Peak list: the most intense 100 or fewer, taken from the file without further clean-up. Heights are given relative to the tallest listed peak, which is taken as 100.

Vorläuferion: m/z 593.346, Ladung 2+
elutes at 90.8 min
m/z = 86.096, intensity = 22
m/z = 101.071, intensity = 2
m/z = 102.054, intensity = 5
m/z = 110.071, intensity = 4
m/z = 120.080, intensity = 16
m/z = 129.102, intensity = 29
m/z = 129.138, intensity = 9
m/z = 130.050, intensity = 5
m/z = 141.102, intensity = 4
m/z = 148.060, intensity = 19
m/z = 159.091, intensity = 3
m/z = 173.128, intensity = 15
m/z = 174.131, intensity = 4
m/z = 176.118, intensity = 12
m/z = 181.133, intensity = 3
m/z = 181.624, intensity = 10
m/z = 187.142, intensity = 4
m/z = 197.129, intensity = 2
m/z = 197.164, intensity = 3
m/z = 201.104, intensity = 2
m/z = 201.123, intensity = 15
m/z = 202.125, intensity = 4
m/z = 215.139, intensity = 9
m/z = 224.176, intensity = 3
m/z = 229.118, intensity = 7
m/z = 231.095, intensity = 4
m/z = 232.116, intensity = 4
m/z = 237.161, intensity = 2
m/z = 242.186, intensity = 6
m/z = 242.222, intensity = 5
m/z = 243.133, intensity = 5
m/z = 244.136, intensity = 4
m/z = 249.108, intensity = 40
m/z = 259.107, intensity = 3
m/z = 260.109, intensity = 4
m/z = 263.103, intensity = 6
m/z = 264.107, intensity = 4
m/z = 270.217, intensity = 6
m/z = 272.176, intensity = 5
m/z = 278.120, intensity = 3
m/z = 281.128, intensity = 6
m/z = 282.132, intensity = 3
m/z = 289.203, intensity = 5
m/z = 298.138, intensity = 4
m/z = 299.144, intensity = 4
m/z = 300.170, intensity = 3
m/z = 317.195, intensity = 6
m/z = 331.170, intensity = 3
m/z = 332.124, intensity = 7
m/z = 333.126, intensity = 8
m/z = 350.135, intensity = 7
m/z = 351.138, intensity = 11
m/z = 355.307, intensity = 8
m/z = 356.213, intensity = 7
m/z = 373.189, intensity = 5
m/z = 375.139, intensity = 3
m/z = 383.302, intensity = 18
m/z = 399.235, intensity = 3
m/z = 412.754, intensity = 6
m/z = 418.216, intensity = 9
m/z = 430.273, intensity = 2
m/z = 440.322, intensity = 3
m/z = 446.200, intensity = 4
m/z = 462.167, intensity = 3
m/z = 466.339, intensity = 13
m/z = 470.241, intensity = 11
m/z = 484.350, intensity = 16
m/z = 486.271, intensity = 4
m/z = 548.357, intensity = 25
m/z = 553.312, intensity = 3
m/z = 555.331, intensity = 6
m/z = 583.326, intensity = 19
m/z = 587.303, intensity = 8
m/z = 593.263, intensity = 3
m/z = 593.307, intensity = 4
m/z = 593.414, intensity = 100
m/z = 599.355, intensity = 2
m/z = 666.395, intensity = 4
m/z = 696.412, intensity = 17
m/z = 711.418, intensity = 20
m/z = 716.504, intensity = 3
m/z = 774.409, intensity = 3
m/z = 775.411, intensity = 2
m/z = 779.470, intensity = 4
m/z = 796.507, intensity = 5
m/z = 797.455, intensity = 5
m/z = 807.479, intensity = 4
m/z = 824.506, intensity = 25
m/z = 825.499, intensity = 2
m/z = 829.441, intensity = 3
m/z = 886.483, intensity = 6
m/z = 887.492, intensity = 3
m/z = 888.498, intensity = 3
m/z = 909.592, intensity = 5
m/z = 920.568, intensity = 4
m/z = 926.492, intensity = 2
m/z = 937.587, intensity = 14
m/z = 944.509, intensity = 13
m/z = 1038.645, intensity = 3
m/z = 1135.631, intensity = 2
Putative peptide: KLPPFQIITE [99%]
PTMs: none
Calculated mass: 1184.6805 Da
Explained intensity: 36%
Cleavages seen: 5 of 9
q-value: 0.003
From protein: Protein TIC 214 (TIC214, P56785)
Location: 499-508
Observed mass: 1184.677 Da
Termini: one end was not made by the enzyme
Order not fixed by the main ion series: K1-L2, P3-Q6
Identified fragments:
imm. L/I 86.096
imm. Q 101.071
imm. E 102.054
imm. F 120.080
y1-H2O+ 130.050
y1+ 148.060
b2-H2O+ 224.176
y2-H2O+ 231.095
b2+ 242.186
y2+ 249.108
b6++ 356.213
int PFQ 373.189
b7++ 412.754
int PPFQ 470.241
int PFQI 486.271
int PPFQI 583.326
int PFQII 599.355
int PPFQII 696.412
b6+ 711.418
a7+ 796.507
b7-NH3+ 807.479
b7+ 824.506
y7-H2O+ 829.441
a8+ 909.592
b8-NH3+ 920.568
y8-H2O+ 926.492
b8+ 937.587
y8+ 944.509

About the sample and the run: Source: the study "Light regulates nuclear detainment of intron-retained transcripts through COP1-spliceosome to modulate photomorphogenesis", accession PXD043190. Sample organism: Arabidopsis thaliana. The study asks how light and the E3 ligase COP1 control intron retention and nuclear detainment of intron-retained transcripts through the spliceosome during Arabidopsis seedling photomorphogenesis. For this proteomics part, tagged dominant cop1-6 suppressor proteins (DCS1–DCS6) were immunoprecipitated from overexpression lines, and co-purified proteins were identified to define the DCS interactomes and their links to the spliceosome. Recorded for this sample: genotype: DCS1 overexpression (YFP tag); treatment: immunoprecipitation bait DCS1 (YFP tag). The enzyme used for digestion was trypsin. Spectra from Orbitrap Fusion, fragmentation method HCD.